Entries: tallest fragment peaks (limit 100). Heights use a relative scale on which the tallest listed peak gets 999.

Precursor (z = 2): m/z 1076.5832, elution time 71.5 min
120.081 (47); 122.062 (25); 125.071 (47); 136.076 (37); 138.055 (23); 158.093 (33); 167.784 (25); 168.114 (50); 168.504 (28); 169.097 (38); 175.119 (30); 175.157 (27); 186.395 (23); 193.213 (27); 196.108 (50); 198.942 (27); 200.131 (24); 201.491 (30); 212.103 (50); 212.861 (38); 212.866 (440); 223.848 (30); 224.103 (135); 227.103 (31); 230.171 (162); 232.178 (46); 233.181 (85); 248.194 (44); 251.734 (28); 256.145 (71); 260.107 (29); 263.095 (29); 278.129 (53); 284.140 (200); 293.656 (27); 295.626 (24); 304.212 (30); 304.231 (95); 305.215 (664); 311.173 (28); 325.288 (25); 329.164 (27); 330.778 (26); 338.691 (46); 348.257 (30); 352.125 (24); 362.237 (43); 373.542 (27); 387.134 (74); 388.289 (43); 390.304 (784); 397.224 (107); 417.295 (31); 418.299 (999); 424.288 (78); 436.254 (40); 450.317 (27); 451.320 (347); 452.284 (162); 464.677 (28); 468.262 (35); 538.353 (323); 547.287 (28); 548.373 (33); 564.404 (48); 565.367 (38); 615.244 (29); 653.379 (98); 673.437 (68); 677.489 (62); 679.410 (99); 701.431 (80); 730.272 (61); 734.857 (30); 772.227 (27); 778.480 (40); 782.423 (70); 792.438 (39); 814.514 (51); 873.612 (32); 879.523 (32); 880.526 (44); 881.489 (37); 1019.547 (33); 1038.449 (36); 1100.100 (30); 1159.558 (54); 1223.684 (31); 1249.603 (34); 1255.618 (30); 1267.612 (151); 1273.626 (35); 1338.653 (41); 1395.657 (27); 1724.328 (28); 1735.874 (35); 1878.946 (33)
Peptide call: (+304.21)-IPWIAPEC(+57.02)VEDSK(+304.21) (firm, 99%)
Calculated monoisotopic mass: 2151.1531 Da; Precursor error: -0.6 ppm; Share of listed intensity explained: 51%; Protein: Tyrosine-protein kinase (Jak1, A6JRN2); Protein's organism: Rattus norvegicus; Observed mass: 2151.152 Da
Annotation:
305.215	whole tag
387.134	internal PEC(+57.02)
390.304	a1
397.224	internal PWI
418.299	b1
451.320	y1
468.262	internal PWIA
538.353	y2
615.244	internal PEC(+57.02)VE
653.379	y3
673.437	a3
701.431	b3
730.272	internal PEC(+57.02)VED
782.423	y4
814.514	b4
881.489	y5
1249.603	y8-H2O
1267.612	y8
1338.653	y9

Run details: The sample under study is from Rattus norvegicus. Sample details: material: whole brain. The protease here was trypsin. The instrument was Orbitrap Fusion, and the fragmentation method was HCD.